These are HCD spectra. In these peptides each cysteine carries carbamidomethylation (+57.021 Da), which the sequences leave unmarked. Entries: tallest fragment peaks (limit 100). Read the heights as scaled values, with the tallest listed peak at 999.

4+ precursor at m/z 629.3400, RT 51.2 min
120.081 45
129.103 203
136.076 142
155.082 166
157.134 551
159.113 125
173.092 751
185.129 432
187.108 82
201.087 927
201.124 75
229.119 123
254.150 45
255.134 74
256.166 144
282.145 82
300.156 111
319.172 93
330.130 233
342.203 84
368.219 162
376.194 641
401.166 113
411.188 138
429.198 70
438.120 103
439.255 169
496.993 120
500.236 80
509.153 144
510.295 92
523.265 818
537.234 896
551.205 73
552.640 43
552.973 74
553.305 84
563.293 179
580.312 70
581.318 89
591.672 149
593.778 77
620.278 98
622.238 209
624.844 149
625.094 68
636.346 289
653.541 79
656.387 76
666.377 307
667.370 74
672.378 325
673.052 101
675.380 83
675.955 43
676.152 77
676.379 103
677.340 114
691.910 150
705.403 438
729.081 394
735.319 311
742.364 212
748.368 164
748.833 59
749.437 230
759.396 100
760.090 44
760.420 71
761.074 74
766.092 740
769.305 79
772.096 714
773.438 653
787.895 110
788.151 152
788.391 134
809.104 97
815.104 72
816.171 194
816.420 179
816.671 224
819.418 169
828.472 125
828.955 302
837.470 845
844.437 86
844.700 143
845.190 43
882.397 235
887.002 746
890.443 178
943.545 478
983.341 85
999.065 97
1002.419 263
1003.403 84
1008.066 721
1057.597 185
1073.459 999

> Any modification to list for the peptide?
No.

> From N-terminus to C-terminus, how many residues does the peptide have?
21 amino acid residues.

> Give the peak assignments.
m/z 656.387: y(10)++
m/z 691.910: y(11)++ +A
m/z 773.438: y(12)++ +Y
m/z 837.470: y(13)++ +Q
m/z 887.002: y(14)++ +V
m/z 591.672: y(14)+++
m/z 943.545: y(15)++ +L
m/z 1008.066: y(16)++ +E
m/z 672.378: y(16)+++
m/z 1057.597: y(17)++ +V
m/z 705.403: y(17)+++
m/z 729.081: y(18)+++ +A
m/z 772.096: y(19)+++ +E
m/z 815.104: y(20)+++ +E
m/z 201.087: b(2) +AE
m/z 330.130: b(3) +E
m/z 401.166: b(4) +A
m/z 500.236: b(5) +V
m/z 742.364: b(7) +EL
m/z 129.103: y(1)-H2O
m/z 828.955: y(13)-NH3++
m/z 999.065: y(16)-H2O++
m/z 173.092: a(2)
m/z 624.844: precursor-H2O++++
m/z 201.124: int. VE-CO
m/z 229.119: int. VE
m/z 282.145: int. EAV-H2O
m/z 300.156: int. EAV
m/z 342.203: int. VEL
m/z 429.198: int. EEAV
m/z 120.081: imm. F
m/z 136.076: imm. Y
m/z 625.094: precursor-H2O++++ 13C

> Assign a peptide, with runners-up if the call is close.
AEEAVELVQYAYFKKVLEKEK (prob. 0.99)

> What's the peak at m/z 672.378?
The ion y(16)+++ gives the peak at m/z 672.378; it corresponds to the last 16 residues (ELVQYAYFKKVLEKEK), charge 3+.

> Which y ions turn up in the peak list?
y10, y11, y12, y13, y14, y15, y16, y17, y18, y19 and y20.

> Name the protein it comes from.
DNA replication licensing factor MCM3 (MCM3, P25205), residues 642 to 662.

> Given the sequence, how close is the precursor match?
That is an error of -4.3 ppm, since the calculated m/z is 629.3427.